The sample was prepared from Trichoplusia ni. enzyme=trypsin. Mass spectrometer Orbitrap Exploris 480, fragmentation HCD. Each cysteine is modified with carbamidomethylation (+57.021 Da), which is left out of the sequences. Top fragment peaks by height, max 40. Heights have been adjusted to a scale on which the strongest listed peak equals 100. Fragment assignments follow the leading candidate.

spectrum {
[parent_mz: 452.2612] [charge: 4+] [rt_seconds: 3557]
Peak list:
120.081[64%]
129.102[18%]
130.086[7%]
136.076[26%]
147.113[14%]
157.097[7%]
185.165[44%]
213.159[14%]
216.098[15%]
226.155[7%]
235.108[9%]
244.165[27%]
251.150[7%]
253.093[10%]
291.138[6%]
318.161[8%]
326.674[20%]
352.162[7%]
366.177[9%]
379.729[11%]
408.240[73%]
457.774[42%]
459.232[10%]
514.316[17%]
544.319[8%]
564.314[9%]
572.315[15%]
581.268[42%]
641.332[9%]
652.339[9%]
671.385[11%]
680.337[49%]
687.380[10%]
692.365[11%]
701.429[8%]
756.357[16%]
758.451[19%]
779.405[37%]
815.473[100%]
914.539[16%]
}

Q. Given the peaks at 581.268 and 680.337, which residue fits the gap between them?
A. Gap of 99.069 observed, consistent with residue mass 99.068 for valine (V).

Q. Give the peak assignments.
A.
y1-H2O 129.102
y1-NH3 130.086
y1 147.113
VG internal 157.097
VL-CO internal 185.165
VL internal 213.159
b2 216.098
y2-H2O 226.155
y2 244.165
IH internal 251.150
HD internal 253.093
b5²⁺ 291.138
HDV internal 352.162
IHD internal 366.177
y7²⁺ 379.729
y8²⁺ 408.240
y9²⁺ 457.774
y10²⁺ 514.316
b5 581.268
a6 652.339
b6 680.337
y6 701.429
y7 758.451
b7 779.405
y8 815.473
y9 914.539

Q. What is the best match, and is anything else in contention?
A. SQIHDVVLVGGSTRIPK [almost certain, 99%]

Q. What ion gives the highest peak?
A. For m/z 815.473, the assignment is y8: the last 8 residues (GGSTRIPK), charge 1+.